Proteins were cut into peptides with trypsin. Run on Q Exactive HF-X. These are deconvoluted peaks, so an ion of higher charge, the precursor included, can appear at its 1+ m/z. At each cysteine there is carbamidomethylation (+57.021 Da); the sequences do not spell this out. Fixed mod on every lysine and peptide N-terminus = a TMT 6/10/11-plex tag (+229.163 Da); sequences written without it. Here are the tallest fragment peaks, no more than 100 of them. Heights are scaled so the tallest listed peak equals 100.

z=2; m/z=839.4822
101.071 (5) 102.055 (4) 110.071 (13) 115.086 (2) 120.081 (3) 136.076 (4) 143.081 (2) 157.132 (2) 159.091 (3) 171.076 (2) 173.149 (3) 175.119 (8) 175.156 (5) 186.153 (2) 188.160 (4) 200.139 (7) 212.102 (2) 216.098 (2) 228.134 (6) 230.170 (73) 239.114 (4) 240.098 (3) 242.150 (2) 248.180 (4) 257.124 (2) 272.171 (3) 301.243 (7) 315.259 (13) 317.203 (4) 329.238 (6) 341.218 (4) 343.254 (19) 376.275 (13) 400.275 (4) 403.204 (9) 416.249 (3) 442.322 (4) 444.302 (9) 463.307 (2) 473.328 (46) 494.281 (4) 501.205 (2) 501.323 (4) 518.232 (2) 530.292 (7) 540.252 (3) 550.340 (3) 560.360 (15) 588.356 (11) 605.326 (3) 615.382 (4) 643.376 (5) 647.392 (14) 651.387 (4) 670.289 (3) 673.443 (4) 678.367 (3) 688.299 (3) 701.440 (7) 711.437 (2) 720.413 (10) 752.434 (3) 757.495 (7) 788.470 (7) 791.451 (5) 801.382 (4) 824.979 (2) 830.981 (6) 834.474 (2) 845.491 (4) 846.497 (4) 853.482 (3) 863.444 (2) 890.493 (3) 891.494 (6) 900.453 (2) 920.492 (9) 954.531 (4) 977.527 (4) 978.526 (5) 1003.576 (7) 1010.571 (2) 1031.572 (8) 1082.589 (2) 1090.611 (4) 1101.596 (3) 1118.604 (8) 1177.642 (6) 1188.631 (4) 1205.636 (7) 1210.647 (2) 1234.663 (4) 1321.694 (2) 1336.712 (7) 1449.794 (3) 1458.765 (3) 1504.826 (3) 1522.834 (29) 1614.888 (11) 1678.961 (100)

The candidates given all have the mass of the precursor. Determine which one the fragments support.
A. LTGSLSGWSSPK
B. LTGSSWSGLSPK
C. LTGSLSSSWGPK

It is A, LTGSLSGWSSPK.

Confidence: confident, 99%
Matched peaks: 159.091 -> imm. W | 230.170 -> tag ion | 315.259 -> a1 | 343.254 -> b1 | 376.275 -> y1 | 444.302 -> b2 | 473.328 -> y2 | 501.323 -> b3 | 560.360 -> y3 | 588.356 -> b4 | 647.392 -> y4 | 673.443 -> a5 | 701.440 -> b5 | 788.470 -> b6 | 845.491 -> b7 | 846.497 -> b7 isotope | 890.493 -> y6 | 977.527 -> y7 | 1003.576 -> a8 | 1031.572 -> b8 | 1090.611 -> y8 | 1118.604 -> b9 | 1177.642 -> y9 | 1205.636 -> b10 | 1234.663 -> y10